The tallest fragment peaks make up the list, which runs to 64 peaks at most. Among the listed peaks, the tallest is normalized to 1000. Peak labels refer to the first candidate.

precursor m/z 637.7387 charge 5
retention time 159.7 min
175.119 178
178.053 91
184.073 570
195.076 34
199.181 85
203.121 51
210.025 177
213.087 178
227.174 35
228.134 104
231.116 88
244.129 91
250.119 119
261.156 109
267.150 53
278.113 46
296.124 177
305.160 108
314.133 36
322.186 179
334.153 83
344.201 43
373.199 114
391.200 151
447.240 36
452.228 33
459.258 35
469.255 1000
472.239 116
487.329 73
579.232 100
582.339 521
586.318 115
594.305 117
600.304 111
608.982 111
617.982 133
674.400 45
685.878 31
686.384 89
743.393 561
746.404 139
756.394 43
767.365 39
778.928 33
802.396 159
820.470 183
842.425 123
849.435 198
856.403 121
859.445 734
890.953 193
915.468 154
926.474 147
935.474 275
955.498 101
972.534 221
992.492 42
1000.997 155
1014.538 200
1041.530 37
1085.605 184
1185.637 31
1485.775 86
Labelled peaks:
ion	m/z
y1+ +R	175.119
y2+ +F	322.186
y3+ +F	469.255
y4+ +I	582.339
y5++ +Y	373.199
y6+ +N	859.445
y7+ +I	972.534
y8+ +L	1085.605
b5+	586.318
b7+ +TD	802.396
b8+ +I	915.468
b9+ +V	1014.538
b12++ +KDL	685.878
b13+ +D	1485.775
b13++	743.393
b15++ +PD	849.435
b16+++ +T	600.304
b17++ +A	935.474
b18++ +M	1000.997
y2-NH3+	305.160
y3-NH3+	452.228
y6-NH3+	842.425
y7-NH3+	955.498
b2-NH3+	213.087
b16-H2O++	890.953
b17-H2O++	926.474
b18-NH3++	992.492
b19-H2O++	1041.530
LI-CO internal	199.181
MV-CO internal	203.121
LI internal	227.174
IN internal	228.134
MV internal	231.116
DK internal	244.129
NY-CO internal	250.119
NY internal	278.113
PDT-H2O internal	296.124
PDT internal	314.133
MVL internal	344.201
INY internal	391.200
KDLD internal	472.239
Leading candidate: TQDKITDIVKDLDPDTAMVLINYIFFR (confidence 99%)
Molecular formula: C145H230N34O44S
Matched intensity: 75%
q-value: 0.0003
From protein: Alpha-1-antitrypsin homolog (LOC106608112, A0A1S3SAE4)
Order not shown by the fragments: T1-I5, T6-D7, K10-L12, P14-D15

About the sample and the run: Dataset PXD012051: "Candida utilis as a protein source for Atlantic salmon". Origin (species): Salmo salar. Recorded for this sample: material: blood plasma. The sample was digested using trypsin. Measurements were performed with Q Exactive as the instrument.